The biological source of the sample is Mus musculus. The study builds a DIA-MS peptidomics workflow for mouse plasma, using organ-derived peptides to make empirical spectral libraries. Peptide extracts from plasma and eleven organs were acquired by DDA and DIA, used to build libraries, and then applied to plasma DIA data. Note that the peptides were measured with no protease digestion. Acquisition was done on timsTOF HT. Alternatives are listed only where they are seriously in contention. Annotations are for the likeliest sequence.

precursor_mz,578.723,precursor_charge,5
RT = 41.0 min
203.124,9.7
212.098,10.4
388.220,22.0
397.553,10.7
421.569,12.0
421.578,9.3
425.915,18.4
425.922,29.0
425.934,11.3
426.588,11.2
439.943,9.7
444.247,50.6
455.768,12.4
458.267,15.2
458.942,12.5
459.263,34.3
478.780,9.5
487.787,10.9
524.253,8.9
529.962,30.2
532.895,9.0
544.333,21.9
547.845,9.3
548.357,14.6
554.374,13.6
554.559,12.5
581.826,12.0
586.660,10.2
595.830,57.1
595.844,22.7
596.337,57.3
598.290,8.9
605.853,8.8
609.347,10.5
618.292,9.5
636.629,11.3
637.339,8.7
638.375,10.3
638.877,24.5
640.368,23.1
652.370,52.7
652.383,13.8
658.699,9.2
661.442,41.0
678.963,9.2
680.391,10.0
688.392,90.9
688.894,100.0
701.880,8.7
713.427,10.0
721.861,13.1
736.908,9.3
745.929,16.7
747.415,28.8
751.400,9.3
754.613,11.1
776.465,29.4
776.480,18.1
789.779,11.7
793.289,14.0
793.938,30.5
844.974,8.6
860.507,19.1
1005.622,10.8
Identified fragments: 397.553 -> b10³⁺, 444.247 -> b4, 459.263 -> y11³⁺, 478.780 -> b8²⁺, 548.357 -> y4, 595.830 -> b10²⁺, 596.337 -> y9²⁺, 652.370 -> b11²⁺, 661.442 -> y5, 688.392 -> y11²⁺, 688.894 -> y11²⁺ 13C, 713.427 -> b6, 736.908 -> y12-NH3²⁺, 776.465 -> y6, 793.938 -> y13²⁺, 1005.622 -> y8
Putative peptide: SEKVIRKDYALPNPSWTKDLRLLF
ID confidence: high
PTMs: none
Elemental formula: C134H213N35O36
Monoisotopic mass: 2888.5912 Da
Bond coverage: 11 of 23
Species: Mus musculus
Measured neutral mass: 2888.579 Da
Residues the ladder does not order: S1-V4, I5-R6, K7-D8, Y9-A10, P12-N13, P14-S15, T17-K18, R21-F24